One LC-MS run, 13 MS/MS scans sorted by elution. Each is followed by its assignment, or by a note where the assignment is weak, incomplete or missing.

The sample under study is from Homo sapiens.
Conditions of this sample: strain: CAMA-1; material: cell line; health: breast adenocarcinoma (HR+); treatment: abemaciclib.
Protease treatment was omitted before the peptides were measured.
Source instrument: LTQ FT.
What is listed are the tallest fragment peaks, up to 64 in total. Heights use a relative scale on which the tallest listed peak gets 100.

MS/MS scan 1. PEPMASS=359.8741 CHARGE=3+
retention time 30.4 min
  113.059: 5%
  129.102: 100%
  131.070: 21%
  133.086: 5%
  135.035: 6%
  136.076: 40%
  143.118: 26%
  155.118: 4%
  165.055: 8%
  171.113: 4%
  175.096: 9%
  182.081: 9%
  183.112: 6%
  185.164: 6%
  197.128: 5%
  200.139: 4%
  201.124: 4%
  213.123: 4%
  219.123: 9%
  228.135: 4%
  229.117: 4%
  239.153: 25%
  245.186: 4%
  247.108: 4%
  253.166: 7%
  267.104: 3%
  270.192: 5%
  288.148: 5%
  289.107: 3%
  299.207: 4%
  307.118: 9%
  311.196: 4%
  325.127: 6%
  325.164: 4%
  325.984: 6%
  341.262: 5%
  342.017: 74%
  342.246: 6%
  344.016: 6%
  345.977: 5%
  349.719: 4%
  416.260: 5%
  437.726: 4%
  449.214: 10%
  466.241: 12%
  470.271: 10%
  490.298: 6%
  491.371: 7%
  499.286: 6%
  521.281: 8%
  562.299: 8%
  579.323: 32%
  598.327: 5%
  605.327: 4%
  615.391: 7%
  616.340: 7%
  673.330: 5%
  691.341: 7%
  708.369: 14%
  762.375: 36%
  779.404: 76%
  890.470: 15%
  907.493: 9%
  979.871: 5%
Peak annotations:
y1	182.081
y3	466.241
y4	579.323
y5	708.369
y6	779.404
y7	907.493
b2	171.113
b3	299.207
b5	499.286
y3-NH3	449.214
y4-NH3	562.299
y5-NH3	691.341
y6-NH3	762.375
y7-NH3	890.470
a2	143.118
int. AELR	470.271
imm Y	136.076
Rank 1: AVKAELRQY 99%
Molecular formula: C48H80N14O14
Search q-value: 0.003
Protein match: Serine/threonine-protein phosphatase 2A 65 kDa regulatory subunit A alpha isoform (PPP2R1A, P30153)
Organism: Homo sapiens
Observed mass: 1076.600 Da

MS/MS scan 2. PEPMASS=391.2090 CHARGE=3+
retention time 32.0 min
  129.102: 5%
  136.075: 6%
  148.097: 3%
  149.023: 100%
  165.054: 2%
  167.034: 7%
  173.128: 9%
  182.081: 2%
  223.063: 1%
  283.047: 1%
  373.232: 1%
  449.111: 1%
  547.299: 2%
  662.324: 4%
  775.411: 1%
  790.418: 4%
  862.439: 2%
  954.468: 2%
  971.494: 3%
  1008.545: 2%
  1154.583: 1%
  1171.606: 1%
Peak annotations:
y1	182.081
y7	971.494
b7	862.439
y7-NH3	954.468
a2	173.128
parent	1171.606
imm Y	136.075
Rank 1: SLKRFDDKY 90%
Molecular formula: C53H82N14O16
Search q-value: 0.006
Protein match: Signal peptidase complex subunit 2 (SPCS2, Q15005)
Organism: Homo sapiens
Observed mass: 1170.605 Da

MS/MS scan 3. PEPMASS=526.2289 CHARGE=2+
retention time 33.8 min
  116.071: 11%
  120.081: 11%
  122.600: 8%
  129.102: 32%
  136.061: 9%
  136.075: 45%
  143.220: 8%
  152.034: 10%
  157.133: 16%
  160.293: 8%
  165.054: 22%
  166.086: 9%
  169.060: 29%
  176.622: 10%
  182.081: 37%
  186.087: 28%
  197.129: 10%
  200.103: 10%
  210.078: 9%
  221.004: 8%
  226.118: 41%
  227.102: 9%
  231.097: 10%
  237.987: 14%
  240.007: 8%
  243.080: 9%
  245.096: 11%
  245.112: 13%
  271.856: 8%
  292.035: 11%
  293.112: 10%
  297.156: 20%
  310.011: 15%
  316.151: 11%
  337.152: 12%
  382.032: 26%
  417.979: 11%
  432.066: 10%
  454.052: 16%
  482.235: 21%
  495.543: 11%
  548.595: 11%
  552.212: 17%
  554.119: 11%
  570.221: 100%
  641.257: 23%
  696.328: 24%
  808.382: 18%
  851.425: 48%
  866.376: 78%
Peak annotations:
y1	182.081
y5	570.221
y6	641.257
y8	866.376
b2	186.087
b5	482.235
y5-H2O	552.212
b2-NH3	169.060
int. PQA	297.156
imm Y	136.075
Rank 1: GQPQAPM[+15.9949]GSY 90%
Molecular formula: C44H66N12O16S
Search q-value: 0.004
Protein match: Nuclear receptor coactivator 5 (NCOA5, Q9HCD5)
Organism: Homo sapiens
Observed mass: 1050.443 Da

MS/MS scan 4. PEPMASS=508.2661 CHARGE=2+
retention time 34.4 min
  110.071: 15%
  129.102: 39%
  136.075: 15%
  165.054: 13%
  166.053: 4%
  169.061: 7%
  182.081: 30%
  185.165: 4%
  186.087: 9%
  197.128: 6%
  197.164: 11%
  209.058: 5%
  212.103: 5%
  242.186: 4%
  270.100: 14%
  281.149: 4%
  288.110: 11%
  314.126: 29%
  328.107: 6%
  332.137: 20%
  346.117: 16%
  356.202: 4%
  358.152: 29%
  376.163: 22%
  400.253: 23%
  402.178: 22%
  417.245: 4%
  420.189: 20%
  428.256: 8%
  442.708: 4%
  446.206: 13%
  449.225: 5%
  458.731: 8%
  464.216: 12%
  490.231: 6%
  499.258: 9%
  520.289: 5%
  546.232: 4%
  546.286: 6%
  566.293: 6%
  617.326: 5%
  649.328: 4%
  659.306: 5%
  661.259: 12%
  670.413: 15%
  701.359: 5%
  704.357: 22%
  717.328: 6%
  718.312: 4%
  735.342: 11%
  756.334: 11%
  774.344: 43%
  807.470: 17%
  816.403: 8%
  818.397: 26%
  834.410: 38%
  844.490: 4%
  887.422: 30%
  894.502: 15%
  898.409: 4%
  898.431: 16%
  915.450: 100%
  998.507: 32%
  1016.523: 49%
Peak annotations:
y2	209.058
y3	346.117
y5	546.232
y6	661.259
y7	774.344
y8	887.422
b2	242.186
b6	670.413
b7	807.470
b8	894.502
y3-H2O	328.107
y7-H2O	756.334
parent-H2O^2	499.258
imm H	110.071
Rank 1: KILDTVHSC 99%
Molecular formula: C43H74N12O14S
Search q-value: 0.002
Protein match: Ankyrin repeat domain-containing protein 30A (ANKRD30A, Q9BXX3)
Organism: Homo sapiens
Observed mass: 1014.518 Da

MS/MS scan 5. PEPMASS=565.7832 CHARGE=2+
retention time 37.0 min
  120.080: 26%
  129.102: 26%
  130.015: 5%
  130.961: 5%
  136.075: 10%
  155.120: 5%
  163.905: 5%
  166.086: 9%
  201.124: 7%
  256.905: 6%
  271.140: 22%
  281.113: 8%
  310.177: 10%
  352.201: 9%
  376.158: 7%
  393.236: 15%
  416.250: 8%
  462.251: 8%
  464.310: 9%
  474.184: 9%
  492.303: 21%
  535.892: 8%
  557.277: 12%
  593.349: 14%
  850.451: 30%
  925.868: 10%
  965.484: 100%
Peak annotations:
y1	166.086
y2	281.113
b3	393.236
b4	492.303
b5	593.349
b7	850.451
b8	965.484
b6-H2O^2	352.201
a4	464.310
int. VT	201.124
int. TQED	474.184
imm F	120.080
Rank 1: RVHVTQEDF 99%
Molecular formula: C49H75N15O16
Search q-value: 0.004
Protein match: 26S proteasome regulatory subunit 8 (PSMC5, P62195)
Organism: Homo sapiens
Observed mass: 1129.552 Da

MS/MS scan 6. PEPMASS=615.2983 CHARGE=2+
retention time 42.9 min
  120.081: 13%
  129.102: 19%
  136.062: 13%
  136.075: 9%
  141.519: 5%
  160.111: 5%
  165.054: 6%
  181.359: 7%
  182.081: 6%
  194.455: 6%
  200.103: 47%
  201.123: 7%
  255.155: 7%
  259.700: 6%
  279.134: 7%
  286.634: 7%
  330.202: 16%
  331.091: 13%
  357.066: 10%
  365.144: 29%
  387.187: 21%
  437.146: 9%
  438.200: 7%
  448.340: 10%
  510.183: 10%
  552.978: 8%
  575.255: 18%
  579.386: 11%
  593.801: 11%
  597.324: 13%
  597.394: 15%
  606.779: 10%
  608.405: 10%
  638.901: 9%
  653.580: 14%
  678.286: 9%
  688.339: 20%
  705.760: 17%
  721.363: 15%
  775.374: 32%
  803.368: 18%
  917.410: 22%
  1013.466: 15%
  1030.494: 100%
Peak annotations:
y1	182.081
y3	438.200
y4	575.255
y5	688.339
y6	803.368
y7	917.410
y8	1030.494
b2	200.103
y8-NH3	1013.466
b7-NH3	775.374
parent-NH3^2	606.779
imm Y	136.075
Rank 1: AQLNDIHQQY 99%
Molecular formula: C53H80N16O18
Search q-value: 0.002
Protein match: Coiled-coil domain-containing protein 134 (CCDC134, Q9H6E4)
Organism: Homo sapiens
Observed mass: 1228.582 Da

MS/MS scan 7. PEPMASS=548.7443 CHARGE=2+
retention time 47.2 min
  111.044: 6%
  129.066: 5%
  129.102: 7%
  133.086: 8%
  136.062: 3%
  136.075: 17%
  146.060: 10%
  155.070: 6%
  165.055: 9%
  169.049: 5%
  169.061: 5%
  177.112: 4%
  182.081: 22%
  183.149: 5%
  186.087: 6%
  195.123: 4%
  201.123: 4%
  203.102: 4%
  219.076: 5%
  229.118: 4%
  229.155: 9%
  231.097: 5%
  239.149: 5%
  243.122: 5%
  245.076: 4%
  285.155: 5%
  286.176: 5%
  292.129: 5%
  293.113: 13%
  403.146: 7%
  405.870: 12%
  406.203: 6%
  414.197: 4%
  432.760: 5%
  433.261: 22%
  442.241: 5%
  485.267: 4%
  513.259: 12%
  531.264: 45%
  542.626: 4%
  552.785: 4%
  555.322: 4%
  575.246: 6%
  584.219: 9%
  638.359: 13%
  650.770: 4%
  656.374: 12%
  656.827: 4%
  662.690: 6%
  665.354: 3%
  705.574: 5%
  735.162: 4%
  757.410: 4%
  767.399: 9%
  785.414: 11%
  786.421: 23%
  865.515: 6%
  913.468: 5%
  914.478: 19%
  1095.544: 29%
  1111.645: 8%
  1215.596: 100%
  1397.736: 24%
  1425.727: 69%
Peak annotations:
y1	182.081
y5	584.219
b2	186.087
b3	285.155
b4	414.197
y2-H2O	293.113
b2-NH3	169.061
imm Y	136.075
Rank 1: GQVEVTGDEY 90%
Molecular formula: C46H69N11O20
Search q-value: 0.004
Protein match: Large ribosomal subunit protein uL18 (RPL5, P46777)
Organism: Homo sapiens
Observed mass: 1095.474 Da

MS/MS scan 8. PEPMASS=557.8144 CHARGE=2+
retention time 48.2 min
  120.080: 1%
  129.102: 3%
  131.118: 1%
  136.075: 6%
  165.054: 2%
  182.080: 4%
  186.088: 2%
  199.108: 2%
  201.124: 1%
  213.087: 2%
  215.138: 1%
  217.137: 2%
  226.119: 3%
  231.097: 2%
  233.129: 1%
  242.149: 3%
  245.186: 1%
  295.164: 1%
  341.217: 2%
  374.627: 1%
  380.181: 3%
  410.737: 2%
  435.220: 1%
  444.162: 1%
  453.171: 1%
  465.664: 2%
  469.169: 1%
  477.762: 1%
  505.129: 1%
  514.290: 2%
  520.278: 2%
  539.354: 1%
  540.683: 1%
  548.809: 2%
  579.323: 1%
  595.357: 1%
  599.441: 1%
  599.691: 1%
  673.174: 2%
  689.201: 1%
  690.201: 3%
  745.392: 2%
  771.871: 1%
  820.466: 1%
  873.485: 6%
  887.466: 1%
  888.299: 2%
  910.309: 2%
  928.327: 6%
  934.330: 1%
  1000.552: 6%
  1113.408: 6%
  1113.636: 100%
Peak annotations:
y1	182.080
y2	295.164
y4	520.278
y6	745.392
y7	873.485
b2	242.149
b5	595.357
b7	820.466
b7^2	410.737
parent-H2O^2	548.809
imm Y	136.075
Rank 1: LQKPQPQLY 90%
Molecular formula: C52H83N13O14
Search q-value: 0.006
Protein match: Exosome complex component 10 (EXOSC10, Q01780)
Organism: Homo sapiens
Observed mass: 1113.614 Da

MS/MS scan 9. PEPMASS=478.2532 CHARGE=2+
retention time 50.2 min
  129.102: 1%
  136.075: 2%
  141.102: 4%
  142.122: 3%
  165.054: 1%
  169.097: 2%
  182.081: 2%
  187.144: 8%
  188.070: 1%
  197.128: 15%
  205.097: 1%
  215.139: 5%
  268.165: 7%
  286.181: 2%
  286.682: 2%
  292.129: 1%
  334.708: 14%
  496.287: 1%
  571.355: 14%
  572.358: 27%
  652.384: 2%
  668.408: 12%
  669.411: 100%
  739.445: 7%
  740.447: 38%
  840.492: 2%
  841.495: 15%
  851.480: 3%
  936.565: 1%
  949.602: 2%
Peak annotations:
y1	205.097
y2	292.129
b5	496.287
b3-NH3	268.165
a2	129.102
Rank 1: GVKPNPASW 90%
Molecular formula: C44H66N12O12
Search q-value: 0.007
Protein match: Dyslexia-associated protein KIAA0319-like protein (KIAA0319L, Q8IZA0)
Organism: Homo sapiens
Observed mass: 954.492 Da

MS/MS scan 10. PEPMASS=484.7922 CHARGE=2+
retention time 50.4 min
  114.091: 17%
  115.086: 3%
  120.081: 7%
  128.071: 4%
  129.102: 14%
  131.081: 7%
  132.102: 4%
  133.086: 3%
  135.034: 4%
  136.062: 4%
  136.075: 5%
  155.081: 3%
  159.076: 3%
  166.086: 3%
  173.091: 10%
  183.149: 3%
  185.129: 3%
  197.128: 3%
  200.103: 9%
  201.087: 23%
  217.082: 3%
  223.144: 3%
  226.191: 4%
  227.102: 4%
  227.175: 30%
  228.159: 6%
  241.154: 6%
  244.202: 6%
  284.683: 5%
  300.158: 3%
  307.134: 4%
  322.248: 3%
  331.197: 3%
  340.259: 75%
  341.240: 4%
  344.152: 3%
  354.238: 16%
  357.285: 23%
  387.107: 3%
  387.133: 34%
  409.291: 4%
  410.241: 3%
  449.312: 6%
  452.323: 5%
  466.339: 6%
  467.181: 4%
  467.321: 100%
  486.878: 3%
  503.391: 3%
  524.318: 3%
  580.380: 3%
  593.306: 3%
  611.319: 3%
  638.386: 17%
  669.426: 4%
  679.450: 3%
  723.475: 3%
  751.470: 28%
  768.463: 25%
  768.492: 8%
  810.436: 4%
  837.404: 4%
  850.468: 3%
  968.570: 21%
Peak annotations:
y3	331.197
y6	669.426
y7	768.492
b2	201.087
b3	300.158
b6	638.386
b7	751.470
y2-H2O	200.103
b4-H2O	410.241
a2	173.091
a7	723.475
parent	968.570
Rank 1: AEVKPILQA 65%
Observed mass: 967.570 Da

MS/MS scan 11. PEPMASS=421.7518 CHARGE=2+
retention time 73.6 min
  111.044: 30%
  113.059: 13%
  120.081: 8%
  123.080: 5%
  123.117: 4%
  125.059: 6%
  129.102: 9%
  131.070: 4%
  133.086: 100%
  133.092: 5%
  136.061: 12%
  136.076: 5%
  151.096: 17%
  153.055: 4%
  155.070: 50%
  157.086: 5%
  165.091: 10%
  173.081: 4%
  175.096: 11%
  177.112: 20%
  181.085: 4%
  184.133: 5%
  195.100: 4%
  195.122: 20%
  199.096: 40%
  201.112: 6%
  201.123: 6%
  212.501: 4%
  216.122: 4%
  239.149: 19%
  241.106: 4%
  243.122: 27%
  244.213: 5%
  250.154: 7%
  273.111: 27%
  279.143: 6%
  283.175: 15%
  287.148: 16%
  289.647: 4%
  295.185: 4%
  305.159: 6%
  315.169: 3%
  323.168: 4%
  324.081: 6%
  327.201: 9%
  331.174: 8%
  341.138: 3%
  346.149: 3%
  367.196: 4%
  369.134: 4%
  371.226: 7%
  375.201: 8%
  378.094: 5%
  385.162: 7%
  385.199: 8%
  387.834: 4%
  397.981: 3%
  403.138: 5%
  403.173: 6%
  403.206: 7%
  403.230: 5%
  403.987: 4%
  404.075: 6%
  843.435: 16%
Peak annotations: -
Rank 1: unknown
Observed mass: 841.489 Da

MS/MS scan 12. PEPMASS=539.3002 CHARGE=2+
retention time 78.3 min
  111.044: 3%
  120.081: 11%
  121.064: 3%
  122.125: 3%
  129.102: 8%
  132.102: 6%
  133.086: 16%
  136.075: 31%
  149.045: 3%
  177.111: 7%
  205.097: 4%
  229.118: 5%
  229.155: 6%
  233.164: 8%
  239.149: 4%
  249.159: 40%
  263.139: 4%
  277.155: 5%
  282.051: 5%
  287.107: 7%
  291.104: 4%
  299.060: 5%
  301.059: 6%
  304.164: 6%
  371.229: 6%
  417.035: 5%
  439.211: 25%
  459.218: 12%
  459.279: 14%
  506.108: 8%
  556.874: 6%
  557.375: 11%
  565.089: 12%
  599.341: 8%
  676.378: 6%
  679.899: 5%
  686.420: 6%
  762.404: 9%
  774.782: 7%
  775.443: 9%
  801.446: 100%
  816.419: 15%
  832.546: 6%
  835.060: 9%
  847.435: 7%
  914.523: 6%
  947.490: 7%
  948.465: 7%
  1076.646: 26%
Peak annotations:
y1	132.102
y5	557.375
y6	686.420
y7	801.446
y8	914.523
b2	277.155
b7	847.435
a2	249.159
imm Y	136.075
Rank 1: YIDEGRLVL 98%
Molecular formula: C49H80N12O15
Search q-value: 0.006
Protein match: Sterol O-acyltransferase 1 (SOAT1, P35610)
Organism: Homo sapiens
Observed mass: 1076.586 Da

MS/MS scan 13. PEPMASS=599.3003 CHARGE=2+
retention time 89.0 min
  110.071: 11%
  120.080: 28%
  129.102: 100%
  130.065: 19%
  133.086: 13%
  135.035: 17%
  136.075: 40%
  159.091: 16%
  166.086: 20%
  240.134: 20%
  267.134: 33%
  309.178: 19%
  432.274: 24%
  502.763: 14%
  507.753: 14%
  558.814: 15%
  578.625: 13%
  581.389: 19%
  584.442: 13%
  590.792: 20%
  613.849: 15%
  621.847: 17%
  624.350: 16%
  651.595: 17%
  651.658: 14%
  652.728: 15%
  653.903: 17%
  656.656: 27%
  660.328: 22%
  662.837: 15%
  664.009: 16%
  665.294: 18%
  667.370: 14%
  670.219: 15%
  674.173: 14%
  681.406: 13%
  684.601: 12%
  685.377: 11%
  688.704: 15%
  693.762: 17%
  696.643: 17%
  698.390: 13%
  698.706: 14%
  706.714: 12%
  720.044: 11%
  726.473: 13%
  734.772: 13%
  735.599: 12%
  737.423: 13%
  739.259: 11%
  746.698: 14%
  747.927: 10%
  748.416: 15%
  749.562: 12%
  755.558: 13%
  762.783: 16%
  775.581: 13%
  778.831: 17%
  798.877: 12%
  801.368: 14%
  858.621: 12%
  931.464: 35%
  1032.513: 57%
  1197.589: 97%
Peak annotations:
y1	166.086
y2	267.134
y5	665.294
b7	931.464
b8	1032.513
b2-H2O	240.134
b8-H2O^2	507.753
parent-NH3^2	590.792
parent	1197.589
imm F	120.080
imm W	159.091
Rank 1: KEKFPDWTF 90%
Molecular formula: C59H80N12O15
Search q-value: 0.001
Protein match: Endoplasmic reticulum metallopeptidase 1 (ERMP1, Q7Z2K6)
Organism: Homo sapiens
Observed mass: 1196.586 Da